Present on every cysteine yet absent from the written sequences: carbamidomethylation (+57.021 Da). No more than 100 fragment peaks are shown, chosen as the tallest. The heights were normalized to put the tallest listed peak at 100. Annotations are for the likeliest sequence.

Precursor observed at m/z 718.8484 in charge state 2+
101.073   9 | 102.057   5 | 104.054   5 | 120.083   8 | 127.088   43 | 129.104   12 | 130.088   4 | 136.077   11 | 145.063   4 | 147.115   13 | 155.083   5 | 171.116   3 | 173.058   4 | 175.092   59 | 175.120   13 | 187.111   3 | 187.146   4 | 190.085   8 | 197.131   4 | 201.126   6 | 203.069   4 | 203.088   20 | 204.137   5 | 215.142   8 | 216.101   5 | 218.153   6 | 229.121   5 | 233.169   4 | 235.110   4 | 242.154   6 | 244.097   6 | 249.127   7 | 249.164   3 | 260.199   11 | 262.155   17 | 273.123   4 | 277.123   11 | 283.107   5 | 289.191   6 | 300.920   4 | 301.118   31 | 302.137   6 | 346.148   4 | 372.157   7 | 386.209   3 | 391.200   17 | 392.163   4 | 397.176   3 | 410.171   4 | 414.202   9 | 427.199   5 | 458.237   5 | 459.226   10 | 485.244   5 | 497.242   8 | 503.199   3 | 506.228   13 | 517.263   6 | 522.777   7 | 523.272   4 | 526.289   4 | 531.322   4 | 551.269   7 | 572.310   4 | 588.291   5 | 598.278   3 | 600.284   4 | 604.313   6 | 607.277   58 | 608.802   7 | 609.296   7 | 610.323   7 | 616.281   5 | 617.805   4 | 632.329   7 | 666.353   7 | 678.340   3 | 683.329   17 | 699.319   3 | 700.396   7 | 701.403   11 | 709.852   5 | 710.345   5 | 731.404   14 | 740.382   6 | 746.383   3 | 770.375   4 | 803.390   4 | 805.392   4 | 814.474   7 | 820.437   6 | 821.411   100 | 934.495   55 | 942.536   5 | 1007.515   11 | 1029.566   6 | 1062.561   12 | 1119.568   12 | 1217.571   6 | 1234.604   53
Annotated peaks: 175.120 y1, 262.155 y2, 391.200 y3, 506.228 y4, 607.277 y5, 821.411 y7, 934.495 y8, 1062.561 y9, 1119.568 y10, 1234.604 y11, 617.805 y11^2, 683.329 y12^2, 203.088 b2, 503.199 b5, 616.281 b6, 803.390 y7-18, 522.777 y9-18^2, 523.272 y9-17^2, 1217.571 y11-17, 608.802 y11-18^2, 609.296 y11-17^2, 598.278 b6-18, 699.319 b7-18, 175.092 a2, 588.291 a6, 709.852 p-18^2, 145.063 internal N[Deamidated]G-28, 173.058 internal N[Deamidated]G, 187.146 internal LT-28, 197.131 internal LT-18, 215.142 internal LT, 242.154 internal QL, 301.118 internal N[Deamidated]GQ, 414.202 internal N[Deamidated]GQL, 101.073 imm. Q, 102.057 imm. E, 104.054 imm. M
Leading candidate: AMN[Deamidated]GQLTITDESR - 0.99
Calculated monoisotopic mass: 1435.6613 Da | Mass error: +14.6 ppm | Bonds covered: 11 of 12 | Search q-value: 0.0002 | From protein: 3-phosphoshikimate 1-carboxyvinyltransferase (aroA, A0AAW8R6I9) | Precursor neutral mass: 1435.682 Da

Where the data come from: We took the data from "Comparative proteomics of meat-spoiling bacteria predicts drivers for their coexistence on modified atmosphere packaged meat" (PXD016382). Sample details: material: bacterial cells; medium: meat simulation medium; time: exponential growth phase. Peptides were produced with trypsin as the protease. How were the spectra acquired? On Q Exactive HF-X, using HCD.